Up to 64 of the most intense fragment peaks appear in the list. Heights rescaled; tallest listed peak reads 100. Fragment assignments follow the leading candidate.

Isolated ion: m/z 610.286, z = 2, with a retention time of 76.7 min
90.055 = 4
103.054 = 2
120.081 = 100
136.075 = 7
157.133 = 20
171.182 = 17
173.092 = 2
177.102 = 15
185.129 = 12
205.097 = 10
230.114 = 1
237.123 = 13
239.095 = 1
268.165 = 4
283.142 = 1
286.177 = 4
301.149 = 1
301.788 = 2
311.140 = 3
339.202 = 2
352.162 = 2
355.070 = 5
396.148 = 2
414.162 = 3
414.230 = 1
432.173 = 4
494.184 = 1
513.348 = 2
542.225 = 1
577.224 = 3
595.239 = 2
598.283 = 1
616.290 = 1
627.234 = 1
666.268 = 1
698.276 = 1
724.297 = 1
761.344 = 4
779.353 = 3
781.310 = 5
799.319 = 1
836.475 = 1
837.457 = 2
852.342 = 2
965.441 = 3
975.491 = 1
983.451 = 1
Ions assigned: 90.06 is y1, 237.12 is y2, 185.13 is b2, 286.18 is b3, 414.23 is b5, 616.29 is b7, 779.35 is b8, 983.45 is b10, 268.17 is b3-18, 339.20 is b4-18, 598.28 is b7-18, 761.34 is b8-18, 965.44 is b10-18, 157.13 is a2, 173.09 is int. TA, 177.10 is int. FG-28, 205.10 is int. FG, 230.11 is int. TAG, 283.14 is int. YF-28, 311.14 is int. YF, 120.08 is imm. F, 136.08 is imm. Y
Candidates, best first:
1. AITAGSDYFGFA - 99%
Calculated monoisotopic mass: 1218.5557 Da; Intensity explained: 77%; Bond coverage: 7 of 11; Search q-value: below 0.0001; Protein: HECT-type E3 ubiquitin transferase (SMACR_06263, A0A8S8ZDN5); Protein positions: 3981-3992; Species: Sordaria macrospora; Residues whose order the peaks leave open: A1-I2, A4-G5, S6-D7, F9-G10

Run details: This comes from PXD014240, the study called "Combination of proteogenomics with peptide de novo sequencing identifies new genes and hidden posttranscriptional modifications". Origin (species): Sordaria macrospora. Sample details: strain: R19027 (wild type); genotype: wild type; genome: PRJNA391581; material: mycelium; time: 7 days; medium: BMM liquid medium; method: trypsin digestion, pH 8. The proteins had been digested by trypsin.